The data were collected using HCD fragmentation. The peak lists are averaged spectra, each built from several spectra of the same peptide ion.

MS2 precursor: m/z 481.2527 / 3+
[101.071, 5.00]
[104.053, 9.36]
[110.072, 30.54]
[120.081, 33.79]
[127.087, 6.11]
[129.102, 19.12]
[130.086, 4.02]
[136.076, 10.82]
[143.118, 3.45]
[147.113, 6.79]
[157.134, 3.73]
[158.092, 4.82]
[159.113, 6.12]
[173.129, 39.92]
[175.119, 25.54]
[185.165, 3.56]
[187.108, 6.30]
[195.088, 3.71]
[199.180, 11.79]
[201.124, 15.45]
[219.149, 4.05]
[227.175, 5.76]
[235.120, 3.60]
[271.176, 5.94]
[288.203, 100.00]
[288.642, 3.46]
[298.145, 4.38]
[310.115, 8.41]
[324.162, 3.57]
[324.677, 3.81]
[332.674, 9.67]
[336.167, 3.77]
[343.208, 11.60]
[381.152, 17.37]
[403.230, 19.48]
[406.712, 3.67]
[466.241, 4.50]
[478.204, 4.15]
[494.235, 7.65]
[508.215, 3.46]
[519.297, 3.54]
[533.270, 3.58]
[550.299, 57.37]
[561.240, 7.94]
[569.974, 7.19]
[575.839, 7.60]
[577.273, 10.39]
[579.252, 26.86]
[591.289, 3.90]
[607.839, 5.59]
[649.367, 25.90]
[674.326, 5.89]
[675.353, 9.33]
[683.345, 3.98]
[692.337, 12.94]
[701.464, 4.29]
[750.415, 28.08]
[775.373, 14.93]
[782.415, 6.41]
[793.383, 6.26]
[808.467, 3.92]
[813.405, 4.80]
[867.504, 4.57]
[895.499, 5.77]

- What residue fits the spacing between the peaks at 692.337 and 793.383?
  Measured gap 101.046 versus residue mass 101.048: a match to threonine (T).

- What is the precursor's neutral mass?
  By the relation M = (m/z − 1.00728) × 3, M is 1440.736 Da.

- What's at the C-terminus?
  That is arginine (R).

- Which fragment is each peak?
  175.12,y1+
288.20,y2+
403.23,y3+
550.30,y4+
649.37,y5+
750.42,y6+
336.17,b3+
508.22,b5+
579.25,b6+
692.34,b7+
793.38,b8+
158.09,y1-NH3+
271.18,y2-NH3+
533.27,y4-NH3+
561.24,b6-H2O+
674.33,b7-H2O+
775.37,b8-H2O+
173.13,int TV-CO
195.09,int HG
201.12,int TV
235.12,int PH
310.12,int HGD
381.15,int HGDA
478.20,int PHGDA
591.29,int PHGDAI
110.07,imm H
120.08,imm F

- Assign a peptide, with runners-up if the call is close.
  TPHGDAITVFDLR - confident

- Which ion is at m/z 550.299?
  The peak at m/z 550.299 is y4+: the last 4 residues (FDLR), charge 1+.